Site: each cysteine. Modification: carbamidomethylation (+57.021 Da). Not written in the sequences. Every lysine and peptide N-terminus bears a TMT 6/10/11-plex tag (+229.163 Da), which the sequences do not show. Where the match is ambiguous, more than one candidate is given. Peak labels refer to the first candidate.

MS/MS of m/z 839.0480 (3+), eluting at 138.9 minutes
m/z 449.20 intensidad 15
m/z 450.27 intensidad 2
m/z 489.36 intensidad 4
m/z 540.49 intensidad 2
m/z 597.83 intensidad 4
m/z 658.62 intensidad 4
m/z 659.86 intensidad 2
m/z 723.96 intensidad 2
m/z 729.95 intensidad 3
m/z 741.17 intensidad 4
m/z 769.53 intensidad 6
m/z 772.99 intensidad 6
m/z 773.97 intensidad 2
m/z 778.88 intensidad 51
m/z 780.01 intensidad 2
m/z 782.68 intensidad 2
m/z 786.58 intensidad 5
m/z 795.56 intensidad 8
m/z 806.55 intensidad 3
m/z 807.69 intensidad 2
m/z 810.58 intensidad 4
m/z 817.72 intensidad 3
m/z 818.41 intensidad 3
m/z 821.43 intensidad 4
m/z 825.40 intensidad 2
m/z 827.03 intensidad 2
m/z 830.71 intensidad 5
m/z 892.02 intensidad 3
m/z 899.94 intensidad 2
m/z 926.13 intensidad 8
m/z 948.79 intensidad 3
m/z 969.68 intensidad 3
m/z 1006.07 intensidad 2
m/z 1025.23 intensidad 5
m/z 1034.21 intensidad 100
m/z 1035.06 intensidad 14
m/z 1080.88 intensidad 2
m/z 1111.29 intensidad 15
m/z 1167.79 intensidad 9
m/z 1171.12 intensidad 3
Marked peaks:
| m/z | ion |
|---|---|
| 449.20 | y4 |
| 825.40 | y7 +CSE |
| 795.56 | b12++ |
| 969.68 | b15++ +TCS |
| 1034.21 | b16++ +E |
| 1111.29 | b18++ +PG |
| 1167.79 | b19++ +I |
| 450.27 | y4 isotope |
Best hit: YNSHM[+15.9949]VPEDGTLTCSEPGIY
Probability correct: 0.90
Calculated monoisotopic mass: 2514.1246 Da | Precursor error: -1.0 ppm | Cleavages seen: 6 of 19 | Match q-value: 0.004 | Protein match: SEC14-like protein 2 (Sec14l2, Q99MS0) | Position in protein: 342-361 | Specificity: one end was not made by the enzyme | Order taken from the database: Y1-L12, C14-S15, P17-G18

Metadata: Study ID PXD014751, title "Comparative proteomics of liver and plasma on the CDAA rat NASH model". Species of origin: Rattus norvegicus. The sample: strain: Han Wistar (RjHan:WI); time: 12 weeks on diet; diet: CDAA and CSAA animals mixed in one TMT plex. Peptides were produced with trypsin as the protease. Acquisition: CID on Orbitrap Fusion Lumos. MS2 resolution: low (0.5 m/z tolerance).